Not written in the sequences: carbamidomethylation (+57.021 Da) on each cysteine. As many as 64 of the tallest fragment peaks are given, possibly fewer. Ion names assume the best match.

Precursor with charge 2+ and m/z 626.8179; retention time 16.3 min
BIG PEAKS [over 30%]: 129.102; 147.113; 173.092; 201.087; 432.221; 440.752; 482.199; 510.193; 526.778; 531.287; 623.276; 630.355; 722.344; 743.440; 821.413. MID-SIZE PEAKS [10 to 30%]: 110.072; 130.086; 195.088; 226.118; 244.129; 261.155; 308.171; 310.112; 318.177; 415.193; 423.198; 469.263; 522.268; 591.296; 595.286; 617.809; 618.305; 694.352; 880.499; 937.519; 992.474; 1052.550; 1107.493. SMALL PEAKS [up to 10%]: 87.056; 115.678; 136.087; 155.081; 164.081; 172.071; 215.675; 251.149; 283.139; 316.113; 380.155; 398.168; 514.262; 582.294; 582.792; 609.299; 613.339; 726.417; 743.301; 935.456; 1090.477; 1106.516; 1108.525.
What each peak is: y1 +K (147.11); y2 +N (261.16); y3 +G (318.18); y4 +N (432.22); y5 +V (531.29); y6 +V (630.36); y7 +L (743.44); y8 +H (880.50); y8++ (440.75); y9 +G (937.52); y9++ (469.26); y10 +D (1052.55); y10++ (526.78); y11++ +E (591.30); b2 +AE (201.09); b3 +D (316.11); b5 +GH (510.19); b6 +L (623.28); b7 +V (722.34); b8 +V (821.41); b9 +N (935.46); b10 +G (992.47); b11 +N (1106.52); y1-H2O (129.10); y1-NH3 (130.09); y2-NH3 (244.13); y4-NH3 (415.19); y5-NH3 (514.26); y7-NH3 (726.42); y11-H2O++ (582.29); a2 (173.09); a5 (482.20); a6 (595.29); a7 (694.35); precursor-H2O++ (617.81); precursor-NH3++ (618.31); internal-NG (172.07); internal-GH (195.09); internal-HL (251.15); internal-GHL (308.17); internal-DGH (310.11); internal-DGHL (423.20); immonium N (87.06); immonium H (110.07); y11-H2O++ iso1 (582.79)
First choice: AEDGHLVVNGNK (confidence 0.99)
Elemental formula: C52H85N17O19
Theoretical neutral mass: 1251.6208 Da
Share of listed intensity explained: 92%
Precursor neutral mass: 1251.621 Da
Residues whose order the peaks leave open: none

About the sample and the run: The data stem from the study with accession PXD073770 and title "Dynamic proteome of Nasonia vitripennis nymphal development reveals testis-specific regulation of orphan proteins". Origin (species): Nasonia vitripennis. Digestion enzyme: trypsin. MS instrument: Q Exactive HF.